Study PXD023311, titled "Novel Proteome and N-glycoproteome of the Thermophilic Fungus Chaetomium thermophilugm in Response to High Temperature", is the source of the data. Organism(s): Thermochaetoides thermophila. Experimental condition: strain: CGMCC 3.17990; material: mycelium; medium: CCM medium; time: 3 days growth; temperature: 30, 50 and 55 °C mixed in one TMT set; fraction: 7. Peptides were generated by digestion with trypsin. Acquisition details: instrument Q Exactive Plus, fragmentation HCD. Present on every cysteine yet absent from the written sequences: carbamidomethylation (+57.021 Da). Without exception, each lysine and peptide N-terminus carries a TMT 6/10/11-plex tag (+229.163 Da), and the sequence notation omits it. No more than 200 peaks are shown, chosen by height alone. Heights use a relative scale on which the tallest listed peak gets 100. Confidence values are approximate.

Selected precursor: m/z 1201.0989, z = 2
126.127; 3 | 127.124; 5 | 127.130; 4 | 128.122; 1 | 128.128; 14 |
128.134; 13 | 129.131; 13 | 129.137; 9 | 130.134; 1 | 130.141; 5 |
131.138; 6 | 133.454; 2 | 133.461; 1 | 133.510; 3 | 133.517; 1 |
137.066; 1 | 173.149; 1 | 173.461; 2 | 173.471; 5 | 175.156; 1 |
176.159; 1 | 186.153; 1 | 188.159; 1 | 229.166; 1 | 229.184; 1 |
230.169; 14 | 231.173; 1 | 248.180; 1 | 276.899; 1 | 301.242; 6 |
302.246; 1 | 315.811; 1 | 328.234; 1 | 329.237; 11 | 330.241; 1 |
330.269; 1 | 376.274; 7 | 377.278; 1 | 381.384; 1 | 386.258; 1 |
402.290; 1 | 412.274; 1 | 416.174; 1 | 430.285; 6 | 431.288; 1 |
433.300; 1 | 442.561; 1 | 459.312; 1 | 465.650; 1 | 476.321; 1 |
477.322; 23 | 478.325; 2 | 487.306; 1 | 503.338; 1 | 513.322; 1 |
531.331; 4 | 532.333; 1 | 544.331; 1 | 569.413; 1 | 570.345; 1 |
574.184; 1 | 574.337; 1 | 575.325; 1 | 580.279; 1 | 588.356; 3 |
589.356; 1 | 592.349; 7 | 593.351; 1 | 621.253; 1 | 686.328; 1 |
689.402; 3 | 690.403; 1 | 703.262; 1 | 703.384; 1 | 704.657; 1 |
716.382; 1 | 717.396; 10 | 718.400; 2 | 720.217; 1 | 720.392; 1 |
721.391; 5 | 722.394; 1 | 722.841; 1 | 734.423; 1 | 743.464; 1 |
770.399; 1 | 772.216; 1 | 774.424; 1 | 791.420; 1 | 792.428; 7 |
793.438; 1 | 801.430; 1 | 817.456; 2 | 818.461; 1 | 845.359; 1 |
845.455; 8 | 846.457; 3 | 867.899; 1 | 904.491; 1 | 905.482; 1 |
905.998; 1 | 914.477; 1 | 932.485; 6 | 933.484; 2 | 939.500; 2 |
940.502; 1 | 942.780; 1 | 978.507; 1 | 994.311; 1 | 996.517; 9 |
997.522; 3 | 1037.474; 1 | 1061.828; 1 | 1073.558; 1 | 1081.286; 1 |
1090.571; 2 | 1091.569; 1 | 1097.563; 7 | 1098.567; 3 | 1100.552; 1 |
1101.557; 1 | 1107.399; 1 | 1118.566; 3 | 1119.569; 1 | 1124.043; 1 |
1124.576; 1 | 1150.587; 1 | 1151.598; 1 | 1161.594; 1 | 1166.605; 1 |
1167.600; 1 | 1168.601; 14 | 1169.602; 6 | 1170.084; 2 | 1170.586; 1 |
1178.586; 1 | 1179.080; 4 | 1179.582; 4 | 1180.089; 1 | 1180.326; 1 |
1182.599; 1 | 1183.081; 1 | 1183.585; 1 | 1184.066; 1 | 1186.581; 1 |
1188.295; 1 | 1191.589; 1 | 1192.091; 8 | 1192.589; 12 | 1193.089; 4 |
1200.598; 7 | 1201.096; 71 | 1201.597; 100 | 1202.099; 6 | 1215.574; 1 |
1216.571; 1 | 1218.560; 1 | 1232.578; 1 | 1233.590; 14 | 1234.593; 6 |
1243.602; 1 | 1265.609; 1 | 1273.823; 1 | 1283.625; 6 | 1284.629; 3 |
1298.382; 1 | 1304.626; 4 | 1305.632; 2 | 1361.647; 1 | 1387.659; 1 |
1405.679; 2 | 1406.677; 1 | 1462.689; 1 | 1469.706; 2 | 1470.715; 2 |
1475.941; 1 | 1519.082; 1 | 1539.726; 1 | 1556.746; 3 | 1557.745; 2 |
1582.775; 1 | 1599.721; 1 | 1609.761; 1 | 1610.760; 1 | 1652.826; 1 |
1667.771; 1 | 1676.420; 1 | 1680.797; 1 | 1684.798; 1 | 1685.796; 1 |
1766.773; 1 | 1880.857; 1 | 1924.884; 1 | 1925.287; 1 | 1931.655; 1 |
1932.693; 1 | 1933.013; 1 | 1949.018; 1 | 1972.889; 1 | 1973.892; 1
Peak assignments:
126.13  reporter ion
127.12  reporter ion
127.13  reporter ion
128.12  reporter ion
128.13  reporter ion
128.13  reporter ion
129.13  reporter ion
129.14  reporter ion
130.13  reporter ion
130.14  reporter ion
131.14  reporter ion
230.17  cleaved tag
231.17  cleaved tag M+1
301.24  a1+
302.25  a1+ M+1
329.24  b1+
330.24  b1+ M+1
376.27  y1+
377.28  y1+ M+1
402.29  a2+
412.27  b2-H2O+
416.17  internal TGEQ
430.29  b2+
431.29  b2+ M+1
459.31  y2-H2O+
477.32  y2+
478.33  y2+ M+1
503.34  a3+
513.32  b3-H2O+
531.33  b3+
532.33  b3+ M+1
570.35  b4-H2O+
574.34  y3-H2O+
575.33  y3-NH3+
588.36  b4+
589.36  b4+ M+1
592.35  y3+
593.35  y3+ M+1
689.40  a5+
690.40  a5+ M+1
703.38  y4-H2O+
717.40  b5+
718.40  b5+ M+1
721.39  y4+
722.39  y4+ M+1
774.42  y5-H2O+
792.43  y5+
793.44  y5+ M+1
817.46  a6+
818.46  a6+ M+1
845.46  b6+
846.46  b6+ M+1
904.49  a7+
914.48  b7-H2O+
932.49  b7+
933.48  b7+ M+1
939.50  y6+
940.50  y6+ M+1
978.51  y7-H2O+
996.52  y7+
997.52  y7+ M+1
1090.57  a8+
1091.57  a8+ M+1
1097.56  y8+
1098.57  y8+ M+1
1100.55  b8-H2O+
1101.56  b8-H2O+ M+1
1118.57  b8+
1119.57  b8+ M+1
1150.59  y9-H2O+
1151.60  y9-H2O+ M+1
1168.60  y9+
1169.60  y9+ M+1
1192.09  parent-H2O++
1192.59  parent-H2O++ M+1
1193.09  parent-H2O++ M+2
1201.10  parent++
1201.60  parent++ M+1
1202.10  parent++ M+2
1215.57  b9-H2O+
1216.57  b9-NH3+
1233.59  b9+
1234.59  b9+ M+1
1265.61  y10-H2O+
1283.63  y10+
1284.63  y10+ M+1
1304.63  b10+
1305.63  b10+ M+1
1387.66  b11-H2O+
1405.68  b11+
1406.68  b11+ M+1
1462.69  b12+
1469.71  y11+
1470.72  y11+ M+1
1556.75  y12+
1557.75  y12+ M+1
1609.76  b13+
1610.76  b13+ M+1
1667.77  y13-NH3+
1680.80  b14+
1684.80  y13+
1685.80  y13+ M+1
1924.88  b16+
Candidate: VTTGEQSWDATGFAEDTK (confidence 99%)
Modifications: only the fixed ones; Elemental formula: C99[13C]8H163N23[15N]2O37; Calculated mass: 2400.1851 Da; Precursor error: -0.8 ppm; From protein: Aminopeptidase (CTHT_0020550, G0S3C8); Location: 61-78; Residues whose order the peaks leave open: none